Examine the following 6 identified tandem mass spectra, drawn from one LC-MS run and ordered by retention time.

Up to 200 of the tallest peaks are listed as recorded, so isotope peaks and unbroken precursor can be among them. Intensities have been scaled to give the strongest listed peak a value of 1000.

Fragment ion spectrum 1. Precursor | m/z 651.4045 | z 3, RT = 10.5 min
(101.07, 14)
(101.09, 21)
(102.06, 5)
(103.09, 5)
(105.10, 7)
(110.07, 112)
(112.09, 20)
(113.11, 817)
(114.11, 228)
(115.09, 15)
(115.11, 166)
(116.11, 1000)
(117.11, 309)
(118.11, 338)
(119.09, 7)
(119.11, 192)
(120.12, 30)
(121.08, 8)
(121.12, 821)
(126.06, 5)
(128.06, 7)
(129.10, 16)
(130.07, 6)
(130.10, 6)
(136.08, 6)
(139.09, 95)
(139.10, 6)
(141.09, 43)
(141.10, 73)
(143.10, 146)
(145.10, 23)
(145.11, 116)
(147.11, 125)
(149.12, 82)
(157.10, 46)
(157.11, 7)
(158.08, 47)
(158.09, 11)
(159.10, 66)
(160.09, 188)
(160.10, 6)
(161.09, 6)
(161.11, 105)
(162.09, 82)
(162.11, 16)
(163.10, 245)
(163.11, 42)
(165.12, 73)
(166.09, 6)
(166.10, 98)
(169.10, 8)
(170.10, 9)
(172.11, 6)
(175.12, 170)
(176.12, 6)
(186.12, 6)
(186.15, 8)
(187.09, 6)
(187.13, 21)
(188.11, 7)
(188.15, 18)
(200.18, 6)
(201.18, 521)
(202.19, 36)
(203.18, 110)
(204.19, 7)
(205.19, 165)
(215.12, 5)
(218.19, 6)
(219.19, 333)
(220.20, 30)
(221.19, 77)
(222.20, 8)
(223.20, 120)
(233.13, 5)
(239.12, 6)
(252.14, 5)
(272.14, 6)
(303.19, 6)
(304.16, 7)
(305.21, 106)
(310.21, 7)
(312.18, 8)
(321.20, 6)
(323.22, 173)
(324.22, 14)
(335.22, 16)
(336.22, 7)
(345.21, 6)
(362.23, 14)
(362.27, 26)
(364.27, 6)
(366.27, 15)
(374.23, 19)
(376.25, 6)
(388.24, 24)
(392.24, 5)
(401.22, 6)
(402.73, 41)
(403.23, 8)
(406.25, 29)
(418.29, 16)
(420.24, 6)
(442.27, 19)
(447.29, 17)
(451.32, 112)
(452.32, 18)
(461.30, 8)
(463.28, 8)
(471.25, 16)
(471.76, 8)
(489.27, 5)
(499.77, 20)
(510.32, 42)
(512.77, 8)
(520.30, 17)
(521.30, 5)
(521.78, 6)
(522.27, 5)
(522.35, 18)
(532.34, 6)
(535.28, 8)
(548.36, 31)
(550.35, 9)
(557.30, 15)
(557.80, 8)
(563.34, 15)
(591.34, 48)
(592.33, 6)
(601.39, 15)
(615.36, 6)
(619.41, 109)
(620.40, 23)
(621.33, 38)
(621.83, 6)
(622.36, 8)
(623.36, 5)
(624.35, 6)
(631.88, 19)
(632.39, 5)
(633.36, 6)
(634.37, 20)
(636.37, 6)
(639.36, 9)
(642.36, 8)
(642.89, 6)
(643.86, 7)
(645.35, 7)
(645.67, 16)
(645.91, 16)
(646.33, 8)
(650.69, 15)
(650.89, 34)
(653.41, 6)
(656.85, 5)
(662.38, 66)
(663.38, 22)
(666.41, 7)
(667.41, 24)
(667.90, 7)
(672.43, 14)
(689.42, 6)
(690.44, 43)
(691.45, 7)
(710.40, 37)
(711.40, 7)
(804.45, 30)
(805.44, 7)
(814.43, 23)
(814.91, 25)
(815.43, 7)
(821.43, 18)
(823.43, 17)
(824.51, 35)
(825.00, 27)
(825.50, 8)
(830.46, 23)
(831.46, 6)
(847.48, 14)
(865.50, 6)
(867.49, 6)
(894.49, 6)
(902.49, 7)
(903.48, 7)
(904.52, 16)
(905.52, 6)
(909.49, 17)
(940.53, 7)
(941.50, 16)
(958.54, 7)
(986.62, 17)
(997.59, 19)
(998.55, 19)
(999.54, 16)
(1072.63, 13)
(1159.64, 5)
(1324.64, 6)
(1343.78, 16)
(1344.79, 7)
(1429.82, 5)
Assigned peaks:
- 451.32: y1 +K[iTRAQ8plex]
- 522.35: y2 +A
- 619.41: y3 +P
- 310.21: y3(2+)
- 690.44: y4 +A
- 645.91: y7(2+) +PAK[iTRAQ8plex]
- 406.25: b1 +[iTRAQ8plex]-T
- 463.28: b2 +G
- 520.30: b3 +G
- 591.34: b4 +A
- 662.38: b5 +A
- 830.46: b7 +PA
- 631.88: b8(2+) +K[iTRAQ8plex]
- 667.41: b9(2+) +A
- 563.34: a4
- 305.21: whole tag
- 113.11: reporter
- 114.11: reporter
- 115.11: reporter
- 116.11: reporter
- 117.11: reporter
- 118.11: reporter
- 119.11: reporter
- 120.12: reporter
- 121.12: reporter
- 452.32: y1 13C
- 632.39: b8(2+) 13C
- 663.38: b5 13C
- 667.90: b9(2+) 13C
- 691.45: y4 13C
- 831.46: b7 13C
Interpretation: [iTRAQ8plex]-TGGAAPAK[iTRAQ8plex]APAK[iTRAQ8plex]
How sure: 90%
Molecular formula: C66[13C]21H150N23[15N]3O23; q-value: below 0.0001; Stretches of unproven order: P6-A7

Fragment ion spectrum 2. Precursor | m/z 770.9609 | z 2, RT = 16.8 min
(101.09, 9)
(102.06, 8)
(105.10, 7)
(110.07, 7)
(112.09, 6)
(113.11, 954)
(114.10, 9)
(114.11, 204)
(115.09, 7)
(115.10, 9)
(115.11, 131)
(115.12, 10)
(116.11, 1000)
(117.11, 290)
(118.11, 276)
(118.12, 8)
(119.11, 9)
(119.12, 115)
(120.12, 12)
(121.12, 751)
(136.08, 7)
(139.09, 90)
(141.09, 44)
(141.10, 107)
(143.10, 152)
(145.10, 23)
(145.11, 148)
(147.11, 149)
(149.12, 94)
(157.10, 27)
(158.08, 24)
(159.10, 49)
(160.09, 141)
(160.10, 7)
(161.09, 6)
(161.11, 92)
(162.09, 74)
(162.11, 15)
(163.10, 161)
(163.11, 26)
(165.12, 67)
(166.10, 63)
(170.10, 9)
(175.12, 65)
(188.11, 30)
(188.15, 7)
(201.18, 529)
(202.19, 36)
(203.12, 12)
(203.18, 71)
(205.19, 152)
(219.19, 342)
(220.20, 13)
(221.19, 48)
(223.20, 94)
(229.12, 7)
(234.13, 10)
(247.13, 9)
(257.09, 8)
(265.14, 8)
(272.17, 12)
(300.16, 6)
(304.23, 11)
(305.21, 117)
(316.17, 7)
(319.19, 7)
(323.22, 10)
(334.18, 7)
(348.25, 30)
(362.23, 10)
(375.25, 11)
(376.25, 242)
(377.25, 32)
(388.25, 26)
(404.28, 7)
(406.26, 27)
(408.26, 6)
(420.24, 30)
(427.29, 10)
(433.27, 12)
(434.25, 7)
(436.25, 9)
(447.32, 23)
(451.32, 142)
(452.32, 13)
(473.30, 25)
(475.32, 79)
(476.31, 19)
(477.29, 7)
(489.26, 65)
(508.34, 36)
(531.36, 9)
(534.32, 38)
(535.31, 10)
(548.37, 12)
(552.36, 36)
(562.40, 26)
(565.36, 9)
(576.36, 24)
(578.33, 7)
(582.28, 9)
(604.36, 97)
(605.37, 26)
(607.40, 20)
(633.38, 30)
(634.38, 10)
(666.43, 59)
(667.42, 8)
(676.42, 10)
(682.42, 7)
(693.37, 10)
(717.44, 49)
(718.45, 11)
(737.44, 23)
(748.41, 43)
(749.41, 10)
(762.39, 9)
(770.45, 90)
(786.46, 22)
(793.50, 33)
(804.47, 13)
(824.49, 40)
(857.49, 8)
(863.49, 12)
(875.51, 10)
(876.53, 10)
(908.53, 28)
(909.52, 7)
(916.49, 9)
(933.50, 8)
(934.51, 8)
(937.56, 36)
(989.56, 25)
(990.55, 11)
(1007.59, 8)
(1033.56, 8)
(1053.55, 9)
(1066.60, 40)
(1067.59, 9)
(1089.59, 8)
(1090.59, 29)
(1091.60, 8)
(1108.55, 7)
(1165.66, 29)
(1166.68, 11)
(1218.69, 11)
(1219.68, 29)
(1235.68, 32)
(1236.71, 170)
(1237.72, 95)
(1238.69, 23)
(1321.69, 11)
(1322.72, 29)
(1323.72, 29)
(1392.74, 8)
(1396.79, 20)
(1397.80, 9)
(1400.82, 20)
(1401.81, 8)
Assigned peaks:
- 451.32: y1 +K[iTRAQ8plex]
- 552.36: y2 +T
- 737.44: y4 +AN
- 824.49: y5 +S
- 937.56: y6 +L
- 1066.60: y7 +E
- 1165.66: y8 +V
- 376.25: b1 +[iTRAQ8plex]-A
- 475.32: b2 +V
- 604.36: b3 +E
- 717.44: b4 +L
- 804.47: b5 +S
- 875.51: b6 +A
- 989.56: b7 +N
- 1090.59: b8 +T
- 786.46: b5-H2O
- 857.49: b6-H2O
- 348.25: a1
- 447.32: a2
- 576.36: a3
- 102.06: imm. E
- 305.21: whole tag
- 113.11: reporter
- 114.10: reporter
- 114.11: reporter
- 115.11: reporter
- 115.12: reporter
- 116.11: reporter
- 117.11: reporter
- 118.11: reporter
- 118.12: reporter
- 119.11: reporter
- 119.12: reporter
- 120.12: reporter
- 121.12: reporter
- 377.25: b1 13C
- 452.32: y1 13C
- 605.37: b3 13C
- 718.45: b4 13C
- 990.55: b7 13C
- 1091.60: b8 13C
Interpretation: [iTRAQ8plex]-AVELSANTK[iTRAQ8plex]
How sure: 99%
Molecular formula: C53[13C]14H117N17[15N]2O21; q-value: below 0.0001; Stretches of unproven order: none

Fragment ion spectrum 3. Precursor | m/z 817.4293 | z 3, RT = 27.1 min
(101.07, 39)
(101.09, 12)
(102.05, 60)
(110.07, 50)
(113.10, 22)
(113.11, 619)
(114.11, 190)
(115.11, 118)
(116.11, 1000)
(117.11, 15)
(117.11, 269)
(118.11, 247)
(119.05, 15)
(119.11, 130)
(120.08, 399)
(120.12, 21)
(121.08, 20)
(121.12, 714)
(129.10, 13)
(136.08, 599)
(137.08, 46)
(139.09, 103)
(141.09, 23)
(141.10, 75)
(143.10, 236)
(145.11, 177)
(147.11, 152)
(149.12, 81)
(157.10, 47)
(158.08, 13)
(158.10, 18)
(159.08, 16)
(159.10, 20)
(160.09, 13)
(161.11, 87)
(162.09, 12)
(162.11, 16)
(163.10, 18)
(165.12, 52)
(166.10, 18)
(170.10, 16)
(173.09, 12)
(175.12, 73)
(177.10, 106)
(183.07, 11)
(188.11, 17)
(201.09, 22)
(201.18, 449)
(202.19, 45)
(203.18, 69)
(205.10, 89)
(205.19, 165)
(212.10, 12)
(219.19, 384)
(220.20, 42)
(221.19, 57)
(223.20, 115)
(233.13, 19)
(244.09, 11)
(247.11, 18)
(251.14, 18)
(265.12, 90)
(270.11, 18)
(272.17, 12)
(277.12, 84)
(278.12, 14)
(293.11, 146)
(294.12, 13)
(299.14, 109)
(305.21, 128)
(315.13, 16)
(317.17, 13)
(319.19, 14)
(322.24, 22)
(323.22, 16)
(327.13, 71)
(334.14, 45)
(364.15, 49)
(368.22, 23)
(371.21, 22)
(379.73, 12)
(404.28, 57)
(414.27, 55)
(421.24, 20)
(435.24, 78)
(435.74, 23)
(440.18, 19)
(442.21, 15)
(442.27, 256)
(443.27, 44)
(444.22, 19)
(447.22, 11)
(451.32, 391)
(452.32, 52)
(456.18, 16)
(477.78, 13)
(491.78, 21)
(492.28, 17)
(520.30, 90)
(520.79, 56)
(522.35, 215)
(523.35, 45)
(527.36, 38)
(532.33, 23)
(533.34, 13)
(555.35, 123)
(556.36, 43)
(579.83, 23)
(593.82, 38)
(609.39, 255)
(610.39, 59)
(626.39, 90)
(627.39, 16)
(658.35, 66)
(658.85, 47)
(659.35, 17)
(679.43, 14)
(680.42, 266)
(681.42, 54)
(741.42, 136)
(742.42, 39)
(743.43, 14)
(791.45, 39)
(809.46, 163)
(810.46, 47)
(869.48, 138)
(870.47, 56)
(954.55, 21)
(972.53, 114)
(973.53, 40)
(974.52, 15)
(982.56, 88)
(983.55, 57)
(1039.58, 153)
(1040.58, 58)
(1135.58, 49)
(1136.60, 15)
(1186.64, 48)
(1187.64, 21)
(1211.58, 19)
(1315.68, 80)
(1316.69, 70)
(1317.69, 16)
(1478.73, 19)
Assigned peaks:
- 451.32: y1 +K[iTRAQ8plex]
- 522.35: y2 +A
- 609.39: y3 +S
- 680.42: y4 +A
- 809.46: y5 +E
- 972.53: y6 +Y
- 1135.58: y7 +Y
- 442.27: b1 +[iTRAQ8plex]-H
- 555.35: b2 +L
- 626.39: b3 +A
- 741.42: b4 +D
- 371.21: b4(2+)
- 869.48: b5 +Q
- 435.24: b5(2+)
- 982.56: b6 +L
- 491.78: b6(2+)
- 1039.58: b7 +G
- 520.30: b7(2+)
- 1186.64: b8 +F
- 593.82: b8(2+)
- 1315.68: b9 +E
- 658.35: b9(2+)
- 791.45: y5-H2O
- 414.27: a1
- 527.36: a2
- 159.08: internal AS
- 173.09: internal EA-CO
- 177.10: internal GF-CO
- 183.07: internal EA-H2O
- 201.09: internal EA
- 205.10: internal GF
- 244.09: internal DQ
- 265.12: internal EY-CO
- 277.12: internal FE
- 293.11: internal EY
- 299.14: internal YY-CO
- 315.13: internal ADQ
- 327.13: internal YY
- 334.14: internal GFE
- 364.15: internal YEA
- 440.18: internal FEY
- 456.18: internal EYY
- 101.07: imm. Q
- 102.05: imm. E
- 110.07: imm. H
- 136.08: imm. Y
- 305.21: whole tag
- 113.11: reporter
- 114.11: reporter
- 115.11: reporter
- 116.11: reporter
- 117.11: reporter
- 117.11: reporter
- 118.11: reporter
- 119.11: reporter
- 120.12: reporter
- 121.12: reporter
- 137.08: imm. Y 13C
- 278.12: internal FE 13C
- 294.12: internal EY 13C
- 435.74: b5(2+) 13C
- 452.32: y1 13C
- 492.28: b6(2+) 13C
- 523.35: y2 13C
- 556.36: b2 13C
- 610.39: y3 13C
- 627.39: b3 13C
- 658.85: b9(2+) 13C
- 659.35: b9(2+) 13C2
- 681.42: y4 13C
- 742.42: b4 13C
- 743.43: b4 13C2
- 810.46: y5 13C
- 870.47: b5 13C
- 973.53: y6 13C
- 1040.58: b7 13C
- 1187.64: b8 13C
- 1316.69: b9 13C
- 1317.69: b9 13C2
Interpretation: [iTRAQ8plex]-HLADQLGFEYYEASAK[iTRAQ8plex]
How sure: 99%
Molecular formula: C98[13C]14H168N26[15N]2O33; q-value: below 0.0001; Stretches of unproven order: none

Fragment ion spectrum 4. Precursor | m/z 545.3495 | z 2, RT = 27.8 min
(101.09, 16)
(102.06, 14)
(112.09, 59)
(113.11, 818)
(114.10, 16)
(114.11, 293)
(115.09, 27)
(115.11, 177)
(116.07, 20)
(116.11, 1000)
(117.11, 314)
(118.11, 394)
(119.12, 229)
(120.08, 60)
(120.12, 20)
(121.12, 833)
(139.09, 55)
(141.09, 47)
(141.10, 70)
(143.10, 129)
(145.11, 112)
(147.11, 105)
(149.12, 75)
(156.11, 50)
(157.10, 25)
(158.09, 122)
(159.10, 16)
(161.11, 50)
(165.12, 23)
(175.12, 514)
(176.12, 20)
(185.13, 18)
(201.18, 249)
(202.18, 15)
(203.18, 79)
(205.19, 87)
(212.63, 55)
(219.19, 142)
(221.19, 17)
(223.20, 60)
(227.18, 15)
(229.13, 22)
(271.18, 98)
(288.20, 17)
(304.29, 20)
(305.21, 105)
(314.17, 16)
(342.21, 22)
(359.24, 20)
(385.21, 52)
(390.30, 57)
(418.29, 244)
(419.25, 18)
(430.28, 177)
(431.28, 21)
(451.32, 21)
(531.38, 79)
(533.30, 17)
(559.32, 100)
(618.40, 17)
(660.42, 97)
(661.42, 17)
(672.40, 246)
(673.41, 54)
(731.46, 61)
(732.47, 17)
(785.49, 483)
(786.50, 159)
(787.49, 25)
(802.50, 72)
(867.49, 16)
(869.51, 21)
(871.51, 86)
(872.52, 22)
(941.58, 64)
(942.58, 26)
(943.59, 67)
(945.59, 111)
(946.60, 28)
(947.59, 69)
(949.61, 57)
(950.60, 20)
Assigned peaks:
- 175.12: y1 +R
- 288.20: y2 +L
- 359.24: y3 +A
- 430.28: y4 +A
- 559.32: y5 +E
- 672.40: y6 +L
- 418.29: b1 +[iTRAQ8plex]-I
- 531.38: b2 +L
- 660.42: b3 +E
- 731.46: b4 +A
- 802.50: b5 +A
- 158.09: y1-NH3
- 271.18: y2-NH3
- 342.21: y3-NH3
- 390.30: a1
- 185.13: internal AL
- 314.17: internal LEA
- 385.21: internal LEAA
- 102.06: imm. E
- 112.09: imm. R-NH3
- 305.21: whole tag
- 113.11: reporter
- 114.10: reporter
- 114.11: reporter
- 115.11: reporter
- 116.11: reporter
- 117.11: reporter
- 118.11: reporter
- 119.12: reporter
- 120.12: reporter
- 121.12: reporter
- 176.12: y1 13C
- 431.28: y4 13C
- 673.41: y6 13C
Interpretation: [iTRAQ8plex]-ILEAALR
How sure: 95%
Molecular formula: C42[13C]7H88N13[15N]O13; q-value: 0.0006; Stretches of unproven order: none

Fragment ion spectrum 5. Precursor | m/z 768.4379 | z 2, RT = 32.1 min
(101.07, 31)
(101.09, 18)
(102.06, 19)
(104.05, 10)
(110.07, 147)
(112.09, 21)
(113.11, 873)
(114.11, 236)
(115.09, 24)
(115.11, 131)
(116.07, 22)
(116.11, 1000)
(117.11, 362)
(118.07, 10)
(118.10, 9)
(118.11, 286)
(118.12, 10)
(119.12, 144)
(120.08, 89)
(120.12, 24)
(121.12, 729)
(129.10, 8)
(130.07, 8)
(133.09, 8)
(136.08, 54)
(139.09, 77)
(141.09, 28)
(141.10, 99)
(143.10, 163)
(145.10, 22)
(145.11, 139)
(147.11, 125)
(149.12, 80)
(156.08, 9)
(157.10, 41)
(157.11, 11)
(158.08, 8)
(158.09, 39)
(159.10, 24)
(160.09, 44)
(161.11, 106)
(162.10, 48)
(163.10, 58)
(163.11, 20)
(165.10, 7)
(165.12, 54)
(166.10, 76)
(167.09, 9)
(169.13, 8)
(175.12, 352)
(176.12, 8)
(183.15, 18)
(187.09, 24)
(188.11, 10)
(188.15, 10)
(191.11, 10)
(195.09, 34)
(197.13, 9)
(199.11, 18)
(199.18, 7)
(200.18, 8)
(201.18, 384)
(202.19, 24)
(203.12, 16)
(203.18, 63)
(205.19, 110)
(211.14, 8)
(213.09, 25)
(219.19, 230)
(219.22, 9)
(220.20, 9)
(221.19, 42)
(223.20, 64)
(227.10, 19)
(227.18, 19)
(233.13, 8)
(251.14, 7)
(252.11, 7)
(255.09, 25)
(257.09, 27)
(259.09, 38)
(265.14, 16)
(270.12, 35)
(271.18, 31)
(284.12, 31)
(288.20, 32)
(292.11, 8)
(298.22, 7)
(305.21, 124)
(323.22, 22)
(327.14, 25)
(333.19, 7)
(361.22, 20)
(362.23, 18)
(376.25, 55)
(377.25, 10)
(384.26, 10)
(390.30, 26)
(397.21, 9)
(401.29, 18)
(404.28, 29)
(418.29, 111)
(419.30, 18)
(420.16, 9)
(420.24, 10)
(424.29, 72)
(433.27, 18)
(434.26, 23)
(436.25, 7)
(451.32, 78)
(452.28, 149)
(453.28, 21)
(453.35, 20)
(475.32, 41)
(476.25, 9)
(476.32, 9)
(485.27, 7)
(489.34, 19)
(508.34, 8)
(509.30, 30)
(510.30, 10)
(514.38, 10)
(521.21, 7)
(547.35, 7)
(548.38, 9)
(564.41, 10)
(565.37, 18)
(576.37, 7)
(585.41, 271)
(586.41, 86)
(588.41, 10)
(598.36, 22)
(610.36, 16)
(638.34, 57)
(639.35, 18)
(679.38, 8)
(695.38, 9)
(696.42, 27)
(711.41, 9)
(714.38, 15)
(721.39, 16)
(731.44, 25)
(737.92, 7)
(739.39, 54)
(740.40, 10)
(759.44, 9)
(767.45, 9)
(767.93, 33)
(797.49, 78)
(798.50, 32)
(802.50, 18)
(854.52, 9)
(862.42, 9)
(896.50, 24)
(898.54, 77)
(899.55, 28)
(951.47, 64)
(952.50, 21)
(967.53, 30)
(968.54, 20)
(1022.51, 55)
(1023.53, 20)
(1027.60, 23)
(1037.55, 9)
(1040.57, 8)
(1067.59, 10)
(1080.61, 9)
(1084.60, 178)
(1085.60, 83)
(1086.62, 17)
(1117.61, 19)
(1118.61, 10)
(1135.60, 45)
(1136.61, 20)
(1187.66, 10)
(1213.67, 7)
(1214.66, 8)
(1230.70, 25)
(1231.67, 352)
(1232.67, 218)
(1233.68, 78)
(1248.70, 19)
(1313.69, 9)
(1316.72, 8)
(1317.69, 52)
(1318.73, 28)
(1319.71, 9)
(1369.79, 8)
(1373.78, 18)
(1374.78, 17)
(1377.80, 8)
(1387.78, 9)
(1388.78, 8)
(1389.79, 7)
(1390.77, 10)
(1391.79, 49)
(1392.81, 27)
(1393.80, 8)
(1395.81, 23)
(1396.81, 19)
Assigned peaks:
- 175.12: y1 +R
- 288.20: y2 +L
- 401.29: y3 +L
- 514.38: y4 +L
- 585.41: y5 +A
- 797.49: y7 +PD
- 898.54: y8 +T
- 1084.60: y10 +GE
- 452.28: b1 +[iTRAQ8plex]-F
- 509.30: b2 +G
- 638.34: b3 +E
- 739.39: b4 +T
- 951.47: b6 +PD
- 1022.51: b7 +A
- 1135.60: b8 +L
- 157.11: y1-H2O
- 158.09: y1-NH3
- 271.18: y2-NH3
- 384.26: y3-NH3
- 721.39: b4-H2O
- 424.29: a1
- 610.36: a3
- 759.44: parent-H2O(2+)
- 284.12: internal PDA
- 397.21: internal PDAL
- 102.06: imm. E
- 112.09: imm. R-NH3
- 305.21: whole tag
- 113.11: reporter
- 114.11: reporter
- 115.11: reporter
- 116.11: reporter
- 117.11: reporter
- 118.10: reporter
- 118.11: reporter
- 118.12: reporter
- 119.12: reporter
- 120.12: reporter
- 121.12: reporter
- 176.12: y1 13C
- 453.28: b1 13C
- 586.41: y5 13C
- 639.35: b3 13C
- 740.40: b4 13C
- 798.50: y7 13C
- 1085.60: y10 13C
- 1136.61: b8 13C
Interpretation: [iTRAQ8plex]-FGETPDALLLR
How sure: 99%
Molecular formula: C63[13C]7H114N17[15N]O20; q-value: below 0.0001; Stretches of unproven order: P5-D6

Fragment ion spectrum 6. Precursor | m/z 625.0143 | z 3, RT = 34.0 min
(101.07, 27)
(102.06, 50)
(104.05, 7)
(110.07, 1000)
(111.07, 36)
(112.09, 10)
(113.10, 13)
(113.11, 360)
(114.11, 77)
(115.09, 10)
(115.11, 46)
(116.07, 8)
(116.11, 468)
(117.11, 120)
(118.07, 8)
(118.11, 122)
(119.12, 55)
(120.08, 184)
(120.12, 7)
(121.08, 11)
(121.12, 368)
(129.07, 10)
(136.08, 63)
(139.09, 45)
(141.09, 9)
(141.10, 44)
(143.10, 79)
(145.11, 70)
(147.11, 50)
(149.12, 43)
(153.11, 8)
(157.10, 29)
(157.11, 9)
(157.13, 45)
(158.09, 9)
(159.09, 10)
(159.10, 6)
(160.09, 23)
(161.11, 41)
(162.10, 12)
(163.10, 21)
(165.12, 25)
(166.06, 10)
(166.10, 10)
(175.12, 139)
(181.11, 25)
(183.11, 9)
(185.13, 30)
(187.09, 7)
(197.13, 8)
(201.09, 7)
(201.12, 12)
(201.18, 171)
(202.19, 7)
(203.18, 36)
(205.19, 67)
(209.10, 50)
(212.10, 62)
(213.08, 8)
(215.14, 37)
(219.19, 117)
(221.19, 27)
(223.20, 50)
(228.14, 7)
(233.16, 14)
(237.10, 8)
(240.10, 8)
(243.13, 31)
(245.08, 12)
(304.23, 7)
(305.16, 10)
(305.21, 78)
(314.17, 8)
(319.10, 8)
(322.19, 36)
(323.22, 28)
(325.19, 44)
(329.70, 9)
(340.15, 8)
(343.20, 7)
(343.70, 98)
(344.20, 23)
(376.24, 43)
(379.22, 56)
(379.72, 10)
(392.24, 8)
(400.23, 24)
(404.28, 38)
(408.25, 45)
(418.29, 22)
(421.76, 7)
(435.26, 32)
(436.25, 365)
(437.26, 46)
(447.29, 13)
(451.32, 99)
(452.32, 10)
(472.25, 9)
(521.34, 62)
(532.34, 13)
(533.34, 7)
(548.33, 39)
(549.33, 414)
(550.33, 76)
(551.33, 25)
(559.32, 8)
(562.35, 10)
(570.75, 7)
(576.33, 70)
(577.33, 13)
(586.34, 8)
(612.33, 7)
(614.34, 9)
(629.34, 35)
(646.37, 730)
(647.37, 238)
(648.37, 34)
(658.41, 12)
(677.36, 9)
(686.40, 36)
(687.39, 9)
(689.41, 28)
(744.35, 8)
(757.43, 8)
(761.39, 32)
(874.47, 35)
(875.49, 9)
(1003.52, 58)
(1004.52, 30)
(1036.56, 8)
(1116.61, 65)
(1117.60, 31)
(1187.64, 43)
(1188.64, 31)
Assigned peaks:
- 175.12: y1 +R
- 322.19: y2 +F
- 646.37: y5 +PNL
- 761.39: y6 +D
- 874.47: y7 +L
- 1003.52: y8 +E
- 1116.61: y9 +L
- 1187.64: y10 +A
- 436.25: b1 +[iTRAQ8plex]-M
- 549.33: b2 +I
- 686.40: b3 +H
- 343.70: b3(2+)
- 757.43: b4 +A
- 379.22: b4(2+)
- 614.34: b8(2+)
- 157.11: y1-H2O
- 158.09: y1-NH3
- 305.16: y2-NH3
- 629.34: y5-NH3
- 408.25: a1
- 521.34: a2
- 658.41: a3
- 157.13: internal AL-CO
- 181.11: internal HA-CO
- 185.13: internal AL
- 209.10: internal HA
- 212.10: internal PN
- 215.14: internal LE-CO
- 228.14: internal NL
- 243.13: internal LE
- 314.17: internal ALE
- 325.19: internal PNL
- 472.25: internal PNLF
- 102.06: imm. E
- 104.05: imm. M
- 110.07: imm. H
- 112.09: imm. R-NH3
- 305.21: whole tag
- 113.11: reporter
- 114.11: reporter
- 115.11: reporter
- 116.11: reporter
- 117.11: reporter
- 118.11: reporter
- 119.12: reporter
- 120.12: reporter
- 121.12: reporter
- 111.07: imm. H 13C
- 344.20: b3(2+) 13C
- 379.72: b4(2+) 13C
- 437.26: b1 13C
- 550.33: b2 13C
- 551.33: b2 13C2
- 647.37: y5 13C
- 648.37: y5 13C2
- 687.39: b3 13C
- 1004.52: y8 13C
- 1117.60: y9 13C
- 1188.64: y10 13C
Interpretation: [iTRAQ8plex]-MIHALELDPNLFR
How sure: 99%
Molecular formula: C78[13C]7H137N22[15N]O22S; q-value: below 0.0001; Stretches of unproven order: P9-L11

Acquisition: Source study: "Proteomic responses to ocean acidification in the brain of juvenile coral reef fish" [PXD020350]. The biological source of the sample is Acanthochromis polyacanthus. Enzyme: trypsin. Acquired on Q Exactive HF.